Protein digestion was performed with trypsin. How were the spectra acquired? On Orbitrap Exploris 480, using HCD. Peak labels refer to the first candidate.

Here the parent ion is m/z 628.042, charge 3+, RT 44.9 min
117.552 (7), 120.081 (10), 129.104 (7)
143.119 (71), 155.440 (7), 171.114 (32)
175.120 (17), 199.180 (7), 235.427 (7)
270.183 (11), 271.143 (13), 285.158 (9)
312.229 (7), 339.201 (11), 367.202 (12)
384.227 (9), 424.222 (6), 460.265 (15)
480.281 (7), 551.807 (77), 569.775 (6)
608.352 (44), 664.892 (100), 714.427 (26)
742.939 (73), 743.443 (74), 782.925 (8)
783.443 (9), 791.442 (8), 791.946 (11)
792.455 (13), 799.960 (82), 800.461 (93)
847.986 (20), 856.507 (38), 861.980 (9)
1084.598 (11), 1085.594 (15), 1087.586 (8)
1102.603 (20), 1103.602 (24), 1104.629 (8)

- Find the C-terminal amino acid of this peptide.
  R (arginine).

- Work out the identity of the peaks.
  - y1, 175.120
- y3, 460.265
- y9, 1102.603
- y9(2+), 551.807
- y10(2+), 608.352
- y11(2+), 664.892
- y12(2+), 714.427
- y13(2+), 742.939
- y14(2+), 799.960
- y15(2+), 856.507
- b2, 171.114
- y9-H2O, 1084.598
- y14-NH3(2+), 791.442
- y15-NH3(2+), 847.986
- a2, 143.119
- int(GVI), 270.183
- int(NGV), 271.143
- int(LNG), 285.158
- int(LNGV), 384.227
- immonium F, 120.081
- y13(2+) isotope, 743.443
- y14-NH3(2+) isotope, 791.946
- y14(2+) isotope, 800.461
- y9-H2O isotope, 1085.594
- y9 isotope, 1103.602

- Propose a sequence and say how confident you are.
  GILNGVIIPIFVADRER
How sure: secure